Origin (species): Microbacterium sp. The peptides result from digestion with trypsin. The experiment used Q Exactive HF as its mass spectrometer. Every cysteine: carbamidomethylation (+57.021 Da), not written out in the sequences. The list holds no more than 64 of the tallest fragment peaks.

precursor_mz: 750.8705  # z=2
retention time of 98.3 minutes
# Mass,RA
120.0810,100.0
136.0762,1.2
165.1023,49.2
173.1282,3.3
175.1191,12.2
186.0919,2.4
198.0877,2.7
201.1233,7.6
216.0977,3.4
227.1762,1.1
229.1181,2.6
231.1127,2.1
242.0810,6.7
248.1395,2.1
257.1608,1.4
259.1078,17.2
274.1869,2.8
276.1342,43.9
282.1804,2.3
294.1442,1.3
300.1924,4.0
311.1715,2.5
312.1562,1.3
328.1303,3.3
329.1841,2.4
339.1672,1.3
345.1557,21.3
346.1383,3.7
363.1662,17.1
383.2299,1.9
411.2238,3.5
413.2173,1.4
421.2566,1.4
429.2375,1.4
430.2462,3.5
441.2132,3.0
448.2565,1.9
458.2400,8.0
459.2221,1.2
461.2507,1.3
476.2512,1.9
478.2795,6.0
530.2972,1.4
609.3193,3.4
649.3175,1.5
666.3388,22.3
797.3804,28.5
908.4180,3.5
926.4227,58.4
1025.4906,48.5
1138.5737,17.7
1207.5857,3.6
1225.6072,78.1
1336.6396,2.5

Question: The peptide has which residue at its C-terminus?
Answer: Arginine, i.e. R.

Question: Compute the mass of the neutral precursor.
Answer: First m/z − 1.00728, then × 2: 1499.726 Da.

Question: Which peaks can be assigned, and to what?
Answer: 120.0810 (F immonium); 173.1282 (internal-SL-CO); 175.1191 (y1); 198.0877 (internal-QS-H2O); 201.1233 (internal-SL); 216.0977 (internal-QS); 229.1181 (internal-VE); 248.1395 (a2); 257.1608 (y2-NH3); 259.1078 (b2-NH3); 274.1869 (y2); 276.1342 (b2); 282.1804 (internal-SLV-H2O); 300.1924 (internal-SLV); 311.1715 (internal-QSL-H2O); 329.1841 (internal-QSL); 345.1557 (b3-H2O); 346.1383 (b3-NH3); 363.1662 (b3); 421.2566 (y3); 429.2375 (internal-SLVE); 448.2565 (a4); 458.2400 (b4-H2O); 459.2221 (b4-NH3); 461.2507 (y4-NH3); 476.2512 (b4); 478.2795 (y4); 609.3193 (y5); 649.3175 (y6-NH3); 666.3388 (y6); 797.3804 (y7); 908.4180 (y8-H2O); 926.4227 (y8); 1025.4906 (y9); 1138.5737 (y10); 1207.5857 (y11-H2O); 1225.6072 (y11); 1336.6396 (y12-NH3)

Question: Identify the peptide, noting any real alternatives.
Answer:
#1 FQSLVEMGMGFVR (confidence 99%)

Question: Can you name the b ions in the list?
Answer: b2, b3 and b4.

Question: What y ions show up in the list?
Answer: y1, y2, y3, y4, y5, y6, y7, y8, y9, y10 and y11.

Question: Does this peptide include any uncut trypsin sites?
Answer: Count: 0.

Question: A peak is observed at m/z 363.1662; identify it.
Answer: The signal at m/z 363.1662 is annotated b3: the first 3 residues (FQS), charge 1+.